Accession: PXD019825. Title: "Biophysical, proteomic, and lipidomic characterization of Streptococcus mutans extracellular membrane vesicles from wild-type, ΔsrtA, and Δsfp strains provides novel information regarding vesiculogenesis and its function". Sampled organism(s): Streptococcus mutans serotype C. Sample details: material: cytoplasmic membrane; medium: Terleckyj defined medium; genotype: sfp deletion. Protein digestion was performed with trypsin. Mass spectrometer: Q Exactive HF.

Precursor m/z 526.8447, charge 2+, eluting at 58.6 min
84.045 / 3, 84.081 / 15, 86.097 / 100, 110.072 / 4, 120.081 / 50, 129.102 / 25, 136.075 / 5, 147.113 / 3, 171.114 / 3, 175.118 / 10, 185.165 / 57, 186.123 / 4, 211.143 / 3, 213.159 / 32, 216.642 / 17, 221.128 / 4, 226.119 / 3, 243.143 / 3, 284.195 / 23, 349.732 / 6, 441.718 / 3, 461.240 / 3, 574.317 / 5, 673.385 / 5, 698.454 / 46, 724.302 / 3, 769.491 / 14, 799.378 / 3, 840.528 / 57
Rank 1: VIAAPLIVTR (prob. 0.90)
Mods: none
Molecular formula: C49H89N13O12
Mass error: -0.5 ppm
Intensity explained: 68%
Bonds covered: 4 of 9
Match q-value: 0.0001
Protein: Arginine biosynthesis bifunctional protein ArgJ (argJ, Q8DV45)
Protein positions: 50-59
Protein's organism: Streptococcus mutans
Observed mass: 1051.675 Da
Stretches of unproven order: V1-I2, P5-T9
Labelled peaks:
86.097	Imm-L/I
175.118	y1
185.165	a2
211.143	int PL
213.159	b2
284.195	b3
349.732	y6^2
698.454	y6
769.491	y7
840.528	y8